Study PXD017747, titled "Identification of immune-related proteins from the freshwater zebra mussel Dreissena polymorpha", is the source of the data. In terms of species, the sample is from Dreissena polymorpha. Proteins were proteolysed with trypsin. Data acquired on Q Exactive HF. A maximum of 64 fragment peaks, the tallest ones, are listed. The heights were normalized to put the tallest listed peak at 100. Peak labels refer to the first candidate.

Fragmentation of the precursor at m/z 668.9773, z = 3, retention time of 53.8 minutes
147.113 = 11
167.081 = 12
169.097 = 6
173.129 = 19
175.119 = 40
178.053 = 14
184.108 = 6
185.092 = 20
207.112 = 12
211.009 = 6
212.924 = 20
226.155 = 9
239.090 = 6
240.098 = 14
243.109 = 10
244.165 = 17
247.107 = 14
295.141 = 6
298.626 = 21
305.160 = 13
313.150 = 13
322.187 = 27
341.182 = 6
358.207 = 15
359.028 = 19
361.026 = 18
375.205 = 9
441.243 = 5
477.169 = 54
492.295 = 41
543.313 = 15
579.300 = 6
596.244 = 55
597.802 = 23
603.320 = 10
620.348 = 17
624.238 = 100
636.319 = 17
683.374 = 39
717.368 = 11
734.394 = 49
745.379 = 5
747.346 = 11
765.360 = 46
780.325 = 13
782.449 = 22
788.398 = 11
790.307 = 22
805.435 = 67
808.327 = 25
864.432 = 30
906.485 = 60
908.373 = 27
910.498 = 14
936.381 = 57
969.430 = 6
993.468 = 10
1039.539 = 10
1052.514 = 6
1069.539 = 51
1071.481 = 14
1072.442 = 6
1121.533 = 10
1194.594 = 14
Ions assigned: 175.119 [y1 +R] | 322.187 [y2 +F] | 492.295 [y4 +GI] | 620.348 [y5 +Q] | 734.394 [y6 +N] | 805.435 [y7 +A] | 906.485 [y8 +T] | 1069.539 [y9 +Y] | 477.169 [b3 +RC(cam)C(cam)] | 239.090 [b3^2] | 624.238 [b4 +F] | 808.327 [b6 +PS] | 936.381 [b7 +Q] | 305.160 [y2-NH3] | 603.320 [y5-NH3] | 717.368 [y6-NH3] | 788.398 [y7-NH3] | 1052.514 [y9-NH3] | 790.307 [b6-H2O] | 596.244 [a4] | 780.325 [a6] | 167.081 [PS-H2O internal] | 185.092 [PS internal] | 243.109 [NQ internal] | 295.141 [PSQ-H2O internal] | 313.150 [PSQ internal]
Best hit: RC(cam)C(cam)FPSQYTANQGIFR [0.99]
PTMs: carbamidomethylation on C2 and carbamidomethylation on C3
Elemental formula: C86H129N27O25S2
Cleavages seen: 11 of 15
From protein: Uncharacterized protein (DPMN_110950, A0A9D4QPB3)
Organism: Dreissena polymorpha
Observed mass: 2003.910 Da
Peptide ends: one end was not made by the enzyme